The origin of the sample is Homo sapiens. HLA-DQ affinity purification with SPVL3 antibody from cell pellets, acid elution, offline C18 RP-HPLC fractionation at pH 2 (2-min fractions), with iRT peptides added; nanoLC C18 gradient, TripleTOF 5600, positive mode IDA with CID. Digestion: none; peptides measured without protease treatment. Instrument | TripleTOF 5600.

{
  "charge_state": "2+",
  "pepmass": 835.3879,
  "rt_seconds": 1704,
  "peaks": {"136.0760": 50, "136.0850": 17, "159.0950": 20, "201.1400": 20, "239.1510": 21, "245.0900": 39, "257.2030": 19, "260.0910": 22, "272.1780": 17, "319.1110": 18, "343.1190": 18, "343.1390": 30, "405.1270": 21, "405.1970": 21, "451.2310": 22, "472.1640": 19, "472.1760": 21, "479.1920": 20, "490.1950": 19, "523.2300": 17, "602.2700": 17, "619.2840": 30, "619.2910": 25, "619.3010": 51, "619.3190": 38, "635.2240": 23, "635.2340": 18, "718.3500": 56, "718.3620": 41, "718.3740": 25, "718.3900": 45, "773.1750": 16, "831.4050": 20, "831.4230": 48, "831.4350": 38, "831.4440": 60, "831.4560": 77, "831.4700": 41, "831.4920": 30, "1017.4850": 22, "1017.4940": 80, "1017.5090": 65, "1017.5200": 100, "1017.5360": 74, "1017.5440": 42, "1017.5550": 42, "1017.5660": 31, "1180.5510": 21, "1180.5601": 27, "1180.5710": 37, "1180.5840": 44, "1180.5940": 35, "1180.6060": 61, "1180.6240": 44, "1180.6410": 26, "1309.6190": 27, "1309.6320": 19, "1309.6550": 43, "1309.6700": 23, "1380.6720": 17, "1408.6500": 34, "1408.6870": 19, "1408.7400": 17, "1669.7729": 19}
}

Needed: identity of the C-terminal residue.
Glycine [G].

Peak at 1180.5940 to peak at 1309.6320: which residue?
It works out to 129.0380, which fits glutamate (E) (residue mass 129.0426).

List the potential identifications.
  SDGTEYWIVRNSWG (0.99)

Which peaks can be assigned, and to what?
{"imm. Y": 136.0760, "b3": 260.0910, "b4-H2O": 343.1190, "b5-H2O": 472.1640, "int(EYW)": 479.1920, "y5-NH3": 602.2700, "y5": 619.2910, "b6-H2O": 635.2340, "y6": 718.3620, "y7": 831.4440, "y8": 1017.5200, "y9": 1180.5940, "y10": 1309.6320, "a12": 1380.6720, "b12": 1408.6500, "p": 1669.7729}

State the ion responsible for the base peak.
Assignment for m/z 1017.5200: y8, i.e. the last 8 residues (WIVRNSWG), charge 1+.

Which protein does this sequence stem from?
Cathepsin Z (CTSZ, Q9UBR2), residues 251 to 264.

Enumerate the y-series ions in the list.
y5, y6, y7, y8, y9 and y10.